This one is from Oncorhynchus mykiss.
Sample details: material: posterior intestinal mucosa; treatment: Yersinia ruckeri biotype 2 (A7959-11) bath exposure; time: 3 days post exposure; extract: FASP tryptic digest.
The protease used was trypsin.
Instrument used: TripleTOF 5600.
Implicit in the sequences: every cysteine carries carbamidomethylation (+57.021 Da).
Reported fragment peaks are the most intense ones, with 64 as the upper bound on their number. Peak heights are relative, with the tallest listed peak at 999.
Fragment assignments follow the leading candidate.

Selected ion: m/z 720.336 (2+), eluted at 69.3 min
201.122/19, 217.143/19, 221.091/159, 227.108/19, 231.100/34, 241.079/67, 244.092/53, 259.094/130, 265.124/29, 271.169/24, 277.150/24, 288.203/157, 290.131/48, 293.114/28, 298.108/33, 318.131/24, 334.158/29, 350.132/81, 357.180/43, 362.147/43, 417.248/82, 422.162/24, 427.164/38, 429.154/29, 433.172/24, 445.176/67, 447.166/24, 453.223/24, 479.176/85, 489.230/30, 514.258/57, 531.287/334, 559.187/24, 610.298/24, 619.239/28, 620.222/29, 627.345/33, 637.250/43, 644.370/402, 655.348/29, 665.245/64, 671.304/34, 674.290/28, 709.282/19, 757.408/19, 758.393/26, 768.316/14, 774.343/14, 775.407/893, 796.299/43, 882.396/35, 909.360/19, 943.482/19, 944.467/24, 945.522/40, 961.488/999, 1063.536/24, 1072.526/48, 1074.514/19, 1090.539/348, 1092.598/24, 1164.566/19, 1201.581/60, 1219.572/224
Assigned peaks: {"y2 +IR": 288.203, "y3 +E": 417.248, "y4 +N": 531.287, "y5 +L": 644.370, "y6 +M": 775.407, "y7 +W": 961.488, "y8 +E": 1090.539, "y9 +E": 1219.572, "y9(2+)": 610.298, "b2 +GY": 221.091, "b3 +E": 350.132, "b4 +E": 479.176, "b5 +W": 665.245, "b6 +M": 796.299, "y4-NH3": 514.258, "y5-NH3": 627.345, "y6-H2O": 757.408, "y6-NH3": 758.393, "y7-H2O": 943.482, "y7-NH3": 944.467, "y8-H2O": 1072.526, "y9-H2O": 1201.581, "EE-H2O internal": 241.079, "NE internal": 244.092, "EE internal": 259.094, "YE internal": 293.114, "EWM internal": 447.166}
Candidate peptides:
#1 GYEEWMLNEIR 99%
Elemental formula: C64H94N16O20S | Measured neutral mass: 1438.657 Da | Residues the ladder does not order: G1-Y2, I10-R11